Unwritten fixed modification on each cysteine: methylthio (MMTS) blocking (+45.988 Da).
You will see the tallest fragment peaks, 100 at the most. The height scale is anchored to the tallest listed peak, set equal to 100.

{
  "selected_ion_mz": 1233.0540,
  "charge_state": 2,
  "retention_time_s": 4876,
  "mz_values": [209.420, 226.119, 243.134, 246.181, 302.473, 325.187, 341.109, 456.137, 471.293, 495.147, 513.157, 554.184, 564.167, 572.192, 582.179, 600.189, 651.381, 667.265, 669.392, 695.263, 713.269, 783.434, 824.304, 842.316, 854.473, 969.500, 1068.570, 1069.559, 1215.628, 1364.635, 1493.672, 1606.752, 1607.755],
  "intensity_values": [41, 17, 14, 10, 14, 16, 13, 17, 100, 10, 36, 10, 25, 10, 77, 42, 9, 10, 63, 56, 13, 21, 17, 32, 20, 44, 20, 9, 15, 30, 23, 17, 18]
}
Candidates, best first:
  QNDDGSLELECFVDANPTPQVK (high, 99%)
PTMs: only the fixed ones | Precursor mass error: +1.9 ppm | Bonds covered: 11 of 21 | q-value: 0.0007 | From protein: Disorganized muscle protein 1 (dim-1, Q18066) | Protein positions: 333-354 | Species: Caenorhabditis elegans
Identified fragments: 246.181 y2, 471.293 y4, 669.392 y6, 783.434 y7, 854.473 y8, 969.500 y9, 1068.570 y10, 1215.628 y11, 1364.635 y12, 1493.672 y13, 1606.752 y14, 651.381 y6-H2O, 341.109 b3-NH3, 456.137 b4-NH3, 513.157 b5-NH3, 600.189 b6-NH3, 713.269 b7-NH3, 842.316 b8-NH3, 226.119 PQ internal, 243.134 LE internal, 325.187 PQV internal, 1607.755 y14 M+1

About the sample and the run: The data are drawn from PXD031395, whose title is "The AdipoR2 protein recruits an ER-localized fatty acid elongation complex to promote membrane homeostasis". Species listed for the study: Caenorhabditis elegans and Homo sapiens. Enzyme: trypsin. Fragment ions were generated by HCD.